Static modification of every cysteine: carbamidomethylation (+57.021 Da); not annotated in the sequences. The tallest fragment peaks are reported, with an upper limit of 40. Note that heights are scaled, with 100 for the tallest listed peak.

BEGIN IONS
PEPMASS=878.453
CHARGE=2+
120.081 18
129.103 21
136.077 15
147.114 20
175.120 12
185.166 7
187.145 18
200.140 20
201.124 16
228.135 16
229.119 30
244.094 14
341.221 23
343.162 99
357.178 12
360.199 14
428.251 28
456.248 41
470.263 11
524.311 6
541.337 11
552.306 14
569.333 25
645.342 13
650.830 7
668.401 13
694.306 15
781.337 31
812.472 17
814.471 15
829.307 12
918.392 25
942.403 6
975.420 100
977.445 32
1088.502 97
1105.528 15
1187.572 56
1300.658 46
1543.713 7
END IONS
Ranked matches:
- VENILVIGHSCCGGIK	99%
Calculated mass: 1754.8808 Da
Matched intensity: 79%
Bond coverage: 10 of 15
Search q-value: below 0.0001
Residues whose order the peaks leave open: V1-E2, C11-I15
Assignments: {"129.10": "y1-H2O", "147.11": "y1", "200.14": "int NI-CO", "201.12": "a2", "228.14": "int NI", "229.12": "b2", "244.09": "int EN", "341.22": "int NIL", "343.16": "b3", "357.18": "int ENI", "428.25": "a4", "456.25": "b4", "470.26": "int ENIL", "541.34": "a5", "552.31": "b5-NH3", "569.33": "b5", "650.83": "y12^2", "668.40": "b6", "694.31": "y6", "781.34": "y7", "918.39": "y8", "975.42": "y9", "1088.50": "y10", "1187.57": "y11", "1300.66": "y12"}

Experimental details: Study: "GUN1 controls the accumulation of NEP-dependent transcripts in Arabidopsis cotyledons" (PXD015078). The biological source of the sample is Arabidopsis thaliana. Sample details: strain: Col-0; genotype: wild type; material: seedlings (cotyledons); treatment: none (no lincomycin); time: 6 days after sowing; extract: soluble protein fraction. The sample was digested using trypsin. Acquired on Q Exactive.